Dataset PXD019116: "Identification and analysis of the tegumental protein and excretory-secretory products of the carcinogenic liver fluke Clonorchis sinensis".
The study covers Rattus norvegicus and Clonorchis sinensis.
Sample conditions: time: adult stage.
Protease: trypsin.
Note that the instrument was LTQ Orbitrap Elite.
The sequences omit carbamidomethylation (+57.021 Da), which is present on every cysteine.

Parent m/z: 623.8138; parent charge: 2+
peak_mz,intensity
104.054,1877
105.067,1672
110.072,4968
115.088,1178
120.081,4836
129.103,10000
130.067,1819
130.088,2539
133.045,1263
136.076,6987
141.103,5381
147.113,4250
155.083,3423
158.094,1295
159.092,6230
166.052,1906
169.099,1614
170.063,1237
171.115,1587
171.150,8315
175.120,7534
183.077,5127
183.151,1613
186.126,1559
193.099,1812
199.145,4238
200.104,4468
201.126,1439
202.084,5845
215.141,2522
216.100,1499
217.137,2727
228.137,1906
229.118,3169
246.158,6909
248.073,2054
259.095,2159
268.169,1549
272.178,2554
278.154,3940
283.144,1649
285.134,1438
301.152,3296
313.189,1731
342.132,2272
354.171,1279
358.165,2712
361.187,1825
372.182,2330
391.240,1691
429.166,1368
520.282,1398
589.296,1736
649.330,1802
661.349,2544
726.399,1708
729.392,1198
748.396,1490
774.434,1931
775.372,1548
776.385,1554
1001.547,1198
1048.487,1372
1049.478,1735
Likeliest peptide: VVASDWLDDAR
Assignment confidence: 99%
Competing matches: none close
Elemental formula: C54H83N15O19; Calculated mass: 1245.5990 Da; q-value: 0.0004; Precursor neutral mass: 1245.613 Da; Stretches of unproven order: A3-D5, L7-D8
Peak assignments:
y1-NH3	158.09
imm(W)	159.09
a2	171.15
y1	175.12
b2	199.15
y2	246.16
y3	361.19
y5	589.30
y6	775.37
y9	1048.49